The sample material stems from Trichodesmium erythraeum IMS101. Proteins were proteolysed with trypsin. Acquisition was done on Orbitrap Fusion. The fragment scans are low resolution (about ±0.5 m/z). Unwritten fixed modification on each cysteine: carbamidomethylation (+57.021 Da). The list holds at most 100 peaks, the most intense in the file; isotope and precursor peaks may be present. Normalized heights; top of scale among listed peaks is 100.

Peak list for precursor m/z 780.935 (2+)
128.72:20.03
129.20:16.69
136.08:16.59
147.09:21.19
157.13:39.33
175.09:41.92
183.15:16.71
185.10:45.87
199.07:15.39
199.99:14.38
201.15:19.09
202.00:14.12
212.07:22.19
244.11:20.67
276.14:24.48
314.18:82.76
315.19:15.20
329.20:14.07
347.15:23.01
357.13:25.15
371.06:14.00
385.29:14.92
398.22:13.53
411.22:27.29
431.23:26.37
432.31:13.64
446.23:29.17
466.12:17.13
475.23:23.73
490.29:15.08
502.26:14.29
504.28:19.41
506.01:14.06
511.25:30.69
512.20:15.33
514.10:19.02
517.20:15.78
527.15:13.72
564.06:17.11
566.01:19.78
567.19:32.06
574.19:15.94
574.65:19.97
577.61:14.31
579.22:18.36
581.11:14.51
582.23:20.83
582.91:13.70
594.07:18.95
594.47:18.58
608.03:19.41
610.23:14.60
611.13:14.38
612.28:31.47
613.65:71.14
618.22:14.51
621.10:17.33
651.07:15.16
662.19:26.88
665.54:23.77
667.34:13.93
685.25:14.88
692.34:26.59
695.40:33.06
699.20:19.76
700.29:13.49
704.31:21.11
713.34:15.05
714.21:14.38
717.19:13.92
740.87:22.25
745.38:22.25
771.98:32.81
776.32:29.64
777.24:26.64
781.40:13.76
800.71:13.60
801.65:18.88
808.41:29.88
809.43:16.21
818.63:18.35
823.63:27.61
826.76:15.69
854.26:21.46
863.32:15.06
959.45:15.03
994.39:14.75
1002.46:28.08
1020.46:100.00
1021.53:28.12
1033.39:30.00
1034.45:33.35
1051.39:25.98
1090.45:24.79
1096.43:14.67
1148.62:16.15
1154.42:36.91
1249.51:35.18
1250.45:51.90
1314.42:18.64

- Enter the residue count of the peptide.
  The peptide has 15 residues.

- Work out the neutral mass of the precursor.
  Evaluating 2 × (m/z − 1.00728) gives 1559.855 Da.

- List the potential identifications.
  ALEVKPDLGAGVYTK, 99%

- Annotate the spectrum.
    1020.46 y10
  314.18 b3
  185.10 b2
  157.13 a2
  695.40 y7
  771.98 precursor-H2O++
  567.19 y5
  511.25 y10++
  808.41 y8
  1021.53 y10 13C
  1002.46 y10-H2O
  411.22 y3
  745.38 y14++
  147.09 y1
  136.08 imm Y
  809.43 y8 13C
  1148.62 y11
  385.29 a4

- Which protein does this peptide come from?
  TPR repeat (Tery_0116, Q11A61), residues 183 to 197.

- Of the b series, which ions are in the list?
  b2 and b3.